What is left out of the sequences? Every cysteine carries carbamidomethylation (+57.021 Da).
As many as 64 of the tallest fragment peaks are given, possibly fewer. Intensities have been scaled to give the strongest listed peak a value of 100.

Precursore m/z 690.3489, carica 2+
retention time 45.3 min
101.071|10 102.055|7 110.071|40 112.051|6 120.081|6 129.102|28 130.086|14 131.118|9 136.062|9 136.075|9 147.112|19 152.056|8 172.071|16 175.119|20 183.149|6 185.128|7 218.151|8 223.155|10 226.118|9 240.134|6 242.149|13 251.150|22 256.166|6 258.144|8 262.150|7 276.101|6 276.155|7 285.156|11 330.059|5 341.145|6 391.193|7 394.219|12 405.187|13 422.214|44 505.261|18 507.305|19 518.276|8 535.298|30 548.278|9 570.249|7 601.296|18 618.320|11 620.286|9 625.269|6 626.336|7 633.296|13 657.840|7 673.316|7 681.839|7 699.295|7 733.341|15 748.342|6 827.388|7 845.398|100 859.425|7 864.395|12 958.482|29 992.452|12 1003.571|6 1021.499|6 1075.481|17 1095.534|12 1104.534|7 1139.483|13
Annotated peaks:
845.398 y7
422.214 b4
110.071 Imm-H
535.298 b5
958.482 y8
129.102 y1-H2O
251.150 int(LH)
147.112 y1
507.305 a5
505.261 y4
172.071 b2
130.086 y1-NH3
405.187 b4-NH3
1095.534 y9
394.219 a4
285.156 b3
223.155 int(LH-CO)
101.071 Imm-Q
548.278 y9++
620.286 y5
226.118 int(PQ)
518.276 b5-NH3
258.144 y2-H2O
570.249 int(PQDTQ)
681.839 parent-NH3++
827.388 y7-H2O
1104.534 b10
102.055 Imm-E
276.155 y2
699.295 int(PQDTQE)
341.145 int(PQD)
748.342 y6
Interpretation: NGLHLPQDTQEK
Posterior probability: 99%
Also possible: nothing close
PTMs: none
Chemical formula: C58H94N18O21
Explained intensity: 65%
Bond coverage: 9 of 11
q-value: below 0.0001
Source protein: Thimet oligopeptidase (Thop1, Q8C1A5)
Protein positions: 152-163
Taxon: Mus musculus
Neutral mass: 1378.683 Da

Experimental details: The sample was taken from Mus musculus. Conditions of this sample: material: whole brain; genotype: microglia-specific Grb2 knockout (Cx3cr1-Cre Grb2 fl/fl); health: hydrocephalus. Protease: trypsin. Instrument: Q Exactive Plus; fragmentation: HCD.